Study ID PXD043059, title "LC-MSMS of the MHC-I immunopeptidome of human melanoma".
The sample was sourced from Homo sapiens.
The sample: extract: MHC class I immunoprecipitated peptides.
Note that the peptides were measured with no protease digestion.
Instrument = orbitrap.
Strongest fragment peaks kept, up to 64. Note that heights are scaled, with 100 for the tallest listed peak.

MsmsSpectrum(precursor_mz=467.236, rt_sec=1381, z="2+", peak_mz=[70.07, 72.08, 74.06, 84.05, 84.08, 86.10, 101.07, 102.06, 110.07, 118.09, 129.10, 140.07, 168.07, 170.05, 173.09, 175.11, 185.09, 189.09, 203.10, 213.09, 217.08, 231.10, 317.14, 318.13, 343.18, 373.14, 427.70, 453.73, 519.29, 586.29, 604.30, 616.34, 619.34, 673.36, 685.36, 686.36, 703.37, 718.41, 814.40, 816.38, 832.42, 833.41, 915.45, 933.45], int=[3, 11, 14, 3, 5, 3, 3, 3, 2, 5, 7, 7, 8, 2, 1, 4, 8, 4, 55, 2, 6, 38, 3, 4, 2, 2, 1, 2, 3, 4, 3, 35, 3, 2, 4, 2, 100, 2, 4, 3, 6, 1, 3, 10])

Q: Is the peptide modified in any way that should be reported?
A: No, none.

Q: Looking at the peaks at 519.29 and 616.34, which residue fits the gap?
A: The gap amounts to 97.05; the matching residue is proline (P) at residue mass 97.05.

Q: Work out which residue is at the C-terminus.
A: Valine, V.

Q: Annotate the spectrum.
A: 703.37 = y7+ | 203.10 = a2+ | 231.10 = b2+ | 616.34 = y6+ | 74.06 = a1+ | 72.08 = imm. V | 185.09 = SP internal | 217.08 = ES internal | 832.42 = y8+ | 118.09 = y1+ | 318.13 = b3+ | 814.40 = y8-H2O+ | 175.11 = y2+ | 685.36 = y7-H2O+ | 189.09 = TS internal | 102.06 = imm. E | 816.38 = b8+ | 519.29 = y5+ | 84.05 = imm. E-H2O | 70.07 = imm. P | 343.18 = y7-H2O++ | 213.09 = b2-H2O+

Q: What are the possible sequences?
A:
* TESPRTSGV - high, 99%